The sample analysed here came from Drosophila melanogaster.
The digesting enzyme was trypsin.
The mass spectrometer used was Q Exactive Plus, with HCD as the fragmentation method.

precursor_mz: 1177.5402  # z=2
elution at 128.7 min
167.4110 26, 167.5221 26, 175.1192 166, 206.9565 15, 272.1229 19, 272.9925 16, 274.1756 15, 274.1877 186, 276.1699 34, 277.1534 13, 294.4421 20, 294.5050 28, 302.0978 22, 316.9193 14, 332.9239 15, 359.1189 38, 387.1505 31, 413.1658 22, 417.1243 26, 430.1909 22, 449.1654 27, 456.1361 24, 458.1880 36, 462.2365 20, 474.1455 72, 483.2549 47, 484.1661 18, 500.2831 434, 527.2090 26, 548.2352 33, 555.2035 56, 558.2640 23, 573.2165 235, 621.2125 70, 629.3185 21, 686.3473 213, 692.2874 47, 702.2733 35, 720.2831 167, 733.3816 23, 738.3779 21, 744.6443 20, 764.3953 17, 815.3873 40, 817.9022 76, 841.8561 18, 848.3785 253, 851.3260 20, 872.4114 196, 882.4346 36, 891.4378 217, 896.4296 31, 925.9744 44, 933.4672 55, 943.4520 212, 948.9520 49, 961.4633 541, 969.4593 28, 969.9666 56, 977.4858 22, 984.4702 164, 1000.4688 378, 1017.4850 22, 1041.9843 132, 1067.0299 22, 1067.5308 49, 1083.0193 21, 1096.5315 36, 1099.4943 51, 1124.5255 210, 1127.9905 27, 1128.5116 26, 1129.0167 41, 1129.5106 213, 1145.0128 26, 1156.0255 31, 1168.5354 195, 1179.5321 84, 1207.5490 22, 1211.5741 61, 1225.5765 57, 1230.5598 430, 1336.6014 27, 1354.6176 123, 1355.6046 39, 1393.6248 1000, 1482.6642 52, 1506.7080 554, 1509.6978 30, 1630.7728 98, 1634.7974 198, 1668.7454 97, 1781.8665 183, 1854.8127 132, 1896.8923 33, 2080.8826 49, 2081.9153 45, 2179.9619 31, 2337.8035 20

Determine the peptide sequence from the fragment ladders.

The precursor at m/z 1177.5402, charge 2+, has a neutral mass of 2353.066 Da.

y ladder, read from the C-terminal end, beginning with water plus a proton (19.018):
y1 175.1192: +156.1014 = R
y2 274.1877: +99.0685 = V
y4 500.2831: +226.0954 = tentatively E + P, order unknown
y5 629.3185: +129.0354 = E
y6 686.3473: +57.0288 = G
y7 815.3873: +129.0400 = E
y8 872.4114: +57.0241 = G
y9 943.4520: +71.0406 = A
y10 1000.4688: +57.0168 = G
y11 1129.5106: +129.0418 = E
y12 1230.5598: +101.0492 = T
y13 1393.6248: +163.0650 = Y
y14 1506.7080: +113.0832 = L/I
y15 1634.7974: +128.0894 = K
y16 1781.8665: +147.0691 = F
y17 1896.8923: +115.0258 = D
The last y ion falls 457.18 short of MH+, which corresponds to a gap (residues unknown)

For the b series, read from the N-terminus and start from a proton (1.007):
b? 272.1229: +271.1156 = tentatively D + R, order unknown
b? 387.1505: +115.0276 = D
b? 458.1880: +71.0375 = A
b? 573.2165: +115.0285 = D
b? 720.2831: +147.0666 = F
b? 848.3785: +128.0954 = K
b? 961.4633: +113.0848 = L/I
b? 1124.5255: +163.0622 = Y
b? 1225.5765: +101.0510 = T
b? 1354.6176: +129.0411 = E
b? 1482.6642: +128.0466 = tentatively Q, or A + G, order unknown
b? 1668.7454: +186.0812 = tentatively W, or A + D, or E + G, or S + V, order unknown
b? 1854.8127: +186.0673 = tentatively W, or A + D, or E + G, order unknown
b? 2179.9619: +325.1492 = a gap (residues unknown)
Last b ion to whole peptide (MH+, less water): 156.10 = R

Putting the steps together: (271.1156 Da)DADFKLYTEGAGEGE(226.0954 Da)VR. This is not a full sequence. L is written for L/I.

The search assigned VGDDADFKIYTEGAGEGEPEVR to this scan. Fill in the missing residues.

VGD weighs 271.117, for the gap of 271.1156.
PE weighs 226.095, for the gap of 226.0954.
Whole peptide: calculated 2353.071 Da, measured 2353.066.

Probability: 99%
Peak annotations: y_1+ at 175.1192 | b_3+ at 272.1229 | y_2+ at 274.1877 | internal-FK at 276.1699 | internal-IY at 277.1534 | internal-DDA at 302.0978 | internal-GDDA at 359.1189 | b_4+ at 387.1505 | internal-EGEP at 413.1658 | internal-DDAD at 417.1243 | a_5+ at 430.1909 | internal-DADF at 449.1654 | b_5+ at 458.1880 | internal-ADFK at 462.2365 | y_4-NH3+ at 483.2549 | y_4+ at 500.2831 | b_6-H2O+ at 555.2035 | b_6+ at 573.2165 | y_5+ at 629.3185 | y_6+ at 686.3473 | a_7+ at 692.2874 | b_7-H2O+ at 702.2733 | b_7+ at 720.2831 | y_7+ at 815.3873 | y_15++ at 817.9022 | b_8+ at 848.3785 | y_8+ at 872.4114 | y_16-H2O++ at 882.4346 | y_16++ at 891.4378 | a_9+ at 933.4672 | y_9+ at 943.4520 | y_17++ at 948.9520 | b_9+ at 961.4633 | y_18++ at 984.4702 | y_10+ at 1000.4688 | y_19++ at 1041.9843 | a_10+ at 1096.5315 | y_20++ at 1099.4943 | b_10+ at 1124.5255 | y_11+ at 1129.5106 | precursor-H2O++ at 1168.5354 | b_11+ at 1225.5765 | y_12+ at 1230.5598 | b_12-H2O+ at 1336.6014 | b_12+ at 1354.6176 | y_13+ at 1393.6248 | b_14+ at 1482.6642 | y_14+ at 1506.7080 | y_15+ at 1634.7974 | b_16+ at 1668.7454 | y_16+ at 1781.8665 | b_18+ at 1854.8127 | y_17+ at 1896.8923 | b_20+ at 2080.8826 | b_21+ at 2179.9619